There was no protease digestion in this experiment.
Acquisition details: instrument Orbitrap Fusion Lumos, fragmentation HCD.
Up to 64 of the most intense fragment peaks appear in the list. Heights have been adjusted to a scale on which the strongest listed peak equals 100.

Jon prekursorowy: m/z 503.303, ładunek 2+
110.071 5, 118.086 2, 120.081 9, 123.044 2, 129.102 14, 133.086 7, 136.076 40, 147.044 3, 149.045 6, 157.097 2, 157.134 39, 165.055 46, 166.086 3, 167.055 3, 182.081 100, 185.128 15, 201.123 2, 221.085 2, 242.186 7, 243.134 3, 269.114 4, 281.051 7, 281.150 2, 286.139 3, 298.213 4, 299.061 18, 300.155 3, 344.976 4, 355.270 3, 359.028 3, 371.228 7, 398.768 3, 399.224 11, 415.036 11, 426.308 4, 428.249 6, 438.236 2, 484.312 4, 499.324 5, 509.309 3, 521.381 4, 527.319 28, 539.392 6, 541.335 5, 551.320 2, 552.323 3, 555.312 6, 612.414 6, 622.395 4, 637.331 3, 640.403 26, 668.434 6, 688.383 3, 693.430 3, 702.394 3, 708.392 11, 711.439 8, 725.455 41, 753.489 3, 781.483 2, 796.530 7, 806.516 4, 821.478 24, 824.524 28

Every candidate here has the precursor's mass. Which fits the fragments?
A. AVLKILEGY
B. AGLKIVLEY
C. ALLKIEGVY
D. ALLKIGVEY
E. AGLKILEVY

Which one? C, ALLKIEGVY.

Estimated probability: 99%
Labelled peaks: 129.102 int GV-CO, 136.076 imm(Y), 157.097 int GV, 157.134 a2, 182.081 y1, 185.128 b2, 242.186 int LK, 243.134 int IE, 281.150 y2, 286.139 int EGV, 298.213 b3, 300.155 int IEG, 355.270 int LLK, 371.228 int KIE, 399.224 int IEGV, 426.308 b4, 428.249 int KIEG, 484.312 int LKIE, 521.381 b5-H2O, 539.392 b5, 668.434 b6, 708.392 y6, 725.455 b7, 796.530 a8, 806.516 b8-H2O, 821.478 y7, 824.524 b8